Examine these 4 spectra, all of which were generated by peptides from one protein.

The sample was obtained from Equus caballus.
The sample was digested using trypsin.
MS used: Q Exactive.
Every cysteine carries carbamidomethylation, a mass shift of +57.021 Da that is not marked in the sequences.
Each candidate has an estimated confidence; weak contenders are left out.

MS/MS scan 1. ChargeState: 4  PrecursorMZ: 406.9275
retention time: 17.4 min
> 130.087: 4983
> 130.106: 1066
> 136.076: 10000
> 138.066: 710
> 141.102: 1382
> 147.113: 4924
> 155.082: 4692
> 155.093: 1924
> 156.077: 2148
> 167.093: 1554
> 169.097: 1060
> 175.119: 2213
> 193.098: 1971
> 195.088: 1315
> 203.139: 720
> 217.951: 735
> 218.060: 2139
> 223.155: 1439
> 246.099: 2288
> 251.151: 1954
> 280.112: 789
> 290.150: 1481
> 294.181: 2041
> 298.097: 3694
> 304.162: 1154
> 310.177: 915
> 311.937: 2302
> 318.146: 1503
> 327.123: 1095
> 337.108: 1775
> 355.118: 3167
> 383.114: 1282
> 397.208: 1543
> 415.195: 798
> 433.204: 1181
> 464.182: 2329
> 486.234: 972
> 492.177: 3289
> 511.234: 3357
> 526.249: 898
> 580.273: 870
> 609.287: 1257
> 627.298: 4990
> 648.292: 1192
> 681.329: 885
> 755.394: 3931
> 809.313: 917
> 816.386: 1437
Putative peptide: HCGHPGYPAHGCFK, probability 99%
Identified fragments: 130.087 (y1-17), 136.076 (imm Y), 141.102 (int. PA-28), 147.113 (y1), 155.082 (int. PG), 167.093 (int. GH-28), 169.097 (int. PA), 195.088 (int. GH), 218.060 (int. CG), 294.181 (y2), 298.097 (b2), 318.146 (int. PGY), 327.123 (a3), 337.108 (b3-18), 355.118 (b3), 415.195 (int. PGYP), 464.182 (a4), 486.234 (int. PGYPA), 492.177 (b4), 511.234 (y4), 648.292 (y5), 809.313 (b7), 816.386 (y7)

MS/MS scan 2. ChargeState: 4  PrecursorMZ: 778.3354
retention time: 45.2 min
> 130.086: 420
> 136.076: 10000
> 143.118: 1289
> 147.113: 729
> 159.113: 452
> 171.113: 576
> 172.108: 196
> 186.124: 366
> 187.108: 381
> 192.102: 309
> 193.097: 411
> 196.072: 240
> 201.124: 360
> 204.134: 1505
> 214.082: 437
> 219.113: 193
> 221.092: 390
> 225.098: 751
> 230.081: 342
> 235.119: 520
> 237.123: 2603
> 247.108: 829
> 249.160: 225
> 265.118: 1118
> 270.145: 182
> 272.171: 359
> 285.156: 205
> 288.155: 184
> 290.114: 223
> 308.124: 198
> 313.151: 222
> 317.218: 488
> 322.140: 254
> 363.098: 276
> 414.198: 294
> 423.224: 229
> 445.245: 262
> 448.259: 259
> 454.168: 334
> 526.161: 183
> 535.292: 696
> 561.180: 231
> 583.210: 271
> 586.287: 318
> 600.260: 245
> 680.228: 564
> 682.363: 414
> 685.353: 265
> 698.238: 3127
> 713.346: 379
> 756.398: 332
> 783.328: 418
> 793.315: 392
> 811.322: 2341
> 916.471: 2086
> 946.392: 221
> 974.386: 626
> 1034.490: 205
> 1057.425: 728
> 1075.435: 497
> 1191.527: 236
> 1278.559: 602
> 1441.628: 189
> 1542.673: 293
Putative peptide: HSGGDEDIYTYGSSVTYSCDPHFSMIGK, probability 99%
Identified fragments: 130.086 (y1-17), 136.076 (imm Y), 143.118 (int. IG-28), 147.113 (y1), 159.113 (y3^2), 171.113 (int. IG), 186.124 (y2-18), 187.108 (y2-17), 193.097 (int. YG-28), 201.124 (int. VT), 204.134 (y2), 221.092 (int. YG), 225.098 (b2), 235.119 (int. PH), 237.123 (int. YT-28), 247.108 (int. YT-18), 265.118 (int. YT), 270.145 (int. SVT-18), 288.155 (int. SVT), 290.114 (int. YGS-18), 308.124 (int. YGS), 317.218 (y3), 322.140 (int. TYG), 363.098 (int. SCD), 448.259 (y4), 454.168 (b5), 526.161 (int. YSCD), 535.292 (y5), 583.210 (b6), 600.260 (int. PHFSM), 680.228 (b7-18), 682.363 (y6), 698.238 (b7), 713.346 (int. PHFSMI), 783.328 (a8), 793.315 (b8-18), 811.322 (b8), 916.471 (y8), 946.392 (a9), 974.386 (b9), 1057.425 (b10-18), 1075.435 (b10), 1191.527 (y10), 1278.559 (y11), 1441.628 (y12), 1542.673 (y13)

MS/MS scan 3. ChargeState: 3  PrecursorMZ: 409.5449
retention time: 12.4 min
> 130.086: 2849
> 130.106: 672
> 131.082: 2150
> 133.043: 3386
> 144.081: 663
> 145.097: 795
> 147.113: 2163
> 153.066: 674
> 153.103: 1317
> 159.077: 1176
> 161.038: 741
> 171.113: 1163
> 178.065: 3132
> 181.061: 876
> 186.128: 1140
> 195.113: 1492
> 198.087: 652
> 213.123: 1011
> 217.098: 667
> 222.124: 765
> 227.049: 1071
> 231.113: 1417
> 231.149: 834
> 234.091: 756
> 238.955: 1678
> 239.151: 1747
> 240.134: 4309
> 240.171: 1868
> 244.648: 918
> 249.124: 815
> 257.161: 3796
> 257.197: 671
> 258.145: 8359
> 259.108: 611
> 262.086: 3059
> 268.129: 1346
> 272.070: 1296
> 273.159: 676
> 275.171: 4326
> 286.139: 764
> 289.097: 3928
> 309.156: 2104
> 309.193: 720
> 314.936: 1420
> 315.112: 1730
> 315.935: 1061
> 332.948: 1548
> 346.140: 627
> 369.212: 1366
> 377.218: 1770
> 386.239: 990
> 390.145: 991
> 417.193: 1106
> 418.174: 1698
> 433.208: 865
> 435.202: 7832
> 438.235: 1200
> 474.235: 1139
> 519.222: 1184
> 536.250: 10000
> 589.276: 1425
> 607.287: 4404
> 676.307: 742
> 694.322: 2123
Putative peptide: KKEFSATCQK, probability 99%
Identified fragments: 130.086 (y1-17), 131.082 (int. SA-28), 133.043 (imm C(cam)), 147.113 (y1), 159.077 (int. SA), 234.091 (int. TC-28), 240.171 (b2-17), 257.161 (y2-18), 257.197 (b2), 258.145 (y2-17), 262.086 (int. TC), 275.171 (y2), 289.097 (int. CQ), 369.212 (b3-17), 386.239 (b3), 390.145 (int. TCQ), 417.193 (y3-18), 418.174 (y3-17), 435.202 (y3), 519.222 (y4-17), 536.250 (y4), 589.276 (y5-18), 607.287 (y5), 676.307 (y6-18), 694.322 (y6)

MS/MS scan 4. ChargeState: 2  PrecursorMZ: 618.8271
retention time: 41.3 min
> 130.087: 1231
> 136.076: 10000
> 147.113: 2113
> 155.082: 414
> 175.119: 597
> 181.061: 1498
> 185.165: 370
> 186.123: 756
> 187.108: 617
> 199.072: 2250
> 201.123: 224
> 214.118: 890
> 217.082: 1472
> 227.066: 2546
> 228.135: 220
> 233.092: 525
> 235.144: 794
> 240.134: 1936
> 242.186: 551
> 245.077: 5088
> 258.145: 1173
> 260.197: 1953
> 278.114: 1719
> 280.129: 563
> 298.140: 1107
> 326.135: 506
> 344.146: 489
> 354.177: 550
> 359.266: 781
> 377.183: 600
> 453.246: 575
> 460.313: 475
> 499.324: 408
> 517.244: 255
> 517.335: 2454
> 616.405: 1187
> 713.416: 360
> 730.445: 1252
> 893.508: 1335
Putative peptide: EDVYNVGTVLK, probability 99%
Identified fragments: 130.087 (y1-17), 136.076 (imm Y), 147.113 (y1), 186.123 (int. NV-28), 201.123 (int. TV), 214.118 (int. NV), 217.082 (a2), 227.066 (b2-18), 240.134 (int. VGT-18), 242.186 (y2-18), 245.077 (b2), 258.145 (int. VGT), 260.197 (y2), 278.114 (int. YN), 326.135 (b3-18), 344.146 (b3), 359.266 (y3), 377.183 (int. VYN), 460.313 (y4), 499.324 (y5-18), 517.335 (y5), 616.405 (y6), 713.416 (y7-17), 730.445 (y7), 893.508 (y8)

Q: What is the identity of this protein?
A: Complement component 4 binding protein alpha (C4BPA, A0A3Q2HVB6).

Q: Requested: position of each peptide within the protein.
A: HCGHPGYPAHGCFK (80-93), HSGGDEDIYTYGSSVTYSCDPHFSMIGK (303-330), EDVYNVGTVLK (439-449), KKEFSATCQK (522-531).

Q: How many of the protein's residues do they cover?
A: A total of 63 of 714 residues (9%).